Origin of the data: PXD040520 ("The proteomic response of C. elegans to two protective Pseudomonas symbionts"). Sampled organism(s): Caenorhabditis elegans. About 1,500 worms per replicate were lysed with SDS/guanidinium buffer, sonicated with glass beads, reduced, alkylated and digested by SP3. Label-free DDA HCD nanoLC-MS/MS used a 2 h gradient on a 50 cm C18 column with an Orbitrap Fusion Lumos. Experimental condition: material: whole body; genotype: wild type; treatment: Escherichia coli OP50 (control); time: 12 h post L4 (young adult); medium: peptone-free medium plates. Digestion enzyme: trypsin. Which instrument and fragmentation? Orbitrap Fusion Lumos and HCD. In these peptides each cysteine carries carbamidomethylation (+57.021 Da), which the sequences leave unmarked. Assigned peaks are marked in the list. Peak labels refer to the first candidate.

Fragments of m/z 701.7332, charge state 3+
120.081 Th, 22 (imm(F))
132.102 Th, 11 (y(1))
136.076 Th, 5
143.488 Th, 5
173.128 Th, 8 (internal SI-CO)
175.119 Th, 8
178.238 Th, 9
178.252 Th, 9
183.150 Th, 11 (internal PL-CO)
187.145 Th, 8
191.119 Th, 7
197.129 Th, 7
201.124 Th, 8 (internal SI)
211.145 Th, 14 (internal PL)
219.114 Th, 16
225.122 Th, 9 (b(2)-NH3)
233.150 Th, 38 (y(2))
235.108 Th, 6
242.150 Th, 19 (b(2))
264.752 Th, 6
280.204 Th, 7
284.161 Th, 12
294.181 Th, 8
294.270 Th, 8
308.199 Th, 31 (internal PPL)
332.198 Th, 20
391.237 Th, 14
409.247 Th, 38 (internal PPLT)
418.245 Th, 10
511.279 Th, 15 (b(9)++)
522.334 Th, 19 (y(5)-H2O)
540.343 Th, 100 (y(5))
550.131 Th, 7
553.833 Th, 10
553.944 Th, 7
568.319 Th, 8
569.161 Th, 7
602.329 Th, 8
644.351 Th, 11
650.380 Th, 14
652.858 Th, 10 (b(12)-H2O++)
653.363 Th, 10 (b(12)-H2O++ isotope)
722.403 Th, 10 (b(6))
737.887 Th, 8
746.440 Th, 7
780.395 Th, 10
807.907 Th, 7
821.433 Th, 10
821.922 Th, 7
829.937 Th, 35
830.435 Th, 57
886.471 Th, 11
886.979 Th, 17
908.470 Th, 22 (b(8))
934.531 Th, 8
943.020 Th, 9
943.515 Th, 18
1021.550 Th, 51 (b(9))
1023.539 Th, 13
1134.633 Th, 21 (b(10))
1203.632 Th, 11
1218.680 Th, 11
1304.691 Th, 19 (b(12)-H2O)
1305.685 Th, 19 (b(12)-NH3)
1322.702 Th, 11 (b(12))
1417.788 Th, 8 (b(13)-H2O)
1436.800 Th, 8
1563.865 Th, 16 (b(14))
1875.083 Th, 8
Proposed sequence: IQFPHVADLLTSIQPPLTL 99%
Theoretical neutral mass: 2102.1776 Da; Explained intensity: 52%; Protein match: Eukaryotic translation initiation factor 3 subunit K (eif-3.K, Q9XUP3); Protein's organism: Caenorhabditis elegans; Precursor neutral mass: 2102.178 Da; Order not shown by the fragments: I1-Q2, F3-V6, A7-D8, T11-S12, I13-Q14, P15-L17